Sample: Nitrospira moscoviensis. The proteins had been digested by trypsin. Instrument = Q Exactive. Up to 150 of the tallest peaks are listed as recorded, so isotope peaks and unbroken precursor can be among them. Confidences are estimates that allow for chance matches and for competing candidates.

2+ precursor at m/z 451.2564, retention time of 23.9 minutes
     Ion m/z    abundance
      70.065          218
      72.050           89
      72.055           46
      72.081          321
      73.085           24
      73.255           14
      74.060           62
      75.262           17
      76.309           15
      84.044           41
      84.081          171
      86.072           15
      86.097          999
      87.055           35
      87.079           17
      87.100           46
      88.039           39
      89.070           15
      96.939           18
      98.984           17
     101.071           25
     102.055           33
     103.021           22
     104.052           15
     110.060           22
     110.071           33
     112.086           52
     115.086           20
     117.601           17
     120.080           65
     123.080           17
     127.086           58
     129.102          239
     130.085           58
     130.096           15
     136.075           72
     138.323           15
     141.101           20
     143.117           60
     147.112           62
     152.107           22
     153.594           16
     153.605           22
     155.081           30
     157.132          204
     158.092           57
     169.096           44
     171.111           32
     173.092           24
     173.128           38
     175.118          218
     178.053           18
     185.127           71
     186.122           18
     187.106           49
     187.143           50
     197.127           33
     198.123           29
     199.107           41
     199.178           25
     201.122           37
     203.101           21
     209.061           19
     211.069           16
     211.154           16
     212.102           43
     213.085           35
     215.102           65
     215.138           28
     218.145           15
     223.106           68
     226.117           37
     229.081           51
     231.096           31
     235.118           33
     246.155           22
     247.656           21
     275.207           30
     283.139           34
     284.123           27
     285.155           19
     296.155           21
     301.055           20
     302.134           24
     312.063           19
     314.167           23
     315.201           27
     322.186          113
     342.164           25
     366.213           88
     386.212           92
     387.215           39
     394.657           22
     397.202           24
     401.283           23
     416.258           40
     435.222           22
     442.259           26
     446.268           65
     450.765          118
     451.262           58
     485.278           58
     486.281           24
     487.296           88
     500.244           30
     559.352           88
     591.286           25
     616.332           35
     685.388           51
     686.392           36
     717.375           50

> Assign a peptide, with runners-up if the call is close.
ALTEAGIAR, 99%

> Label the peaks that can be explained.
imm T 74.060; imm E-H2O 84.044; imm L/I 86.097; imm L/I isotope 87.100; imm E 102.055; imm R-NH3 112.086; a2+ 157.132; y1-NH3+ 158.092; y1+ 175.118; b2+ 185.127; y2+ 246.155; internal TEA-H2O 284.123; internal TEA 302.134; b4-H2O+ 397.202; y4+ 416.258; y5+ 487.296; y6+ 616.332

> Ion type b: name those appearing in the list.
b2.

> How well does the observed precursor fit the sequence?
m/z (calc) = 451.2587; error = -5.1 ppm.

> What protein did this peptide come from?
Type-4 uracil-DNA glycosylase (NITMOv2_0646, A0A0K2G8Z1), residues 80 to 88.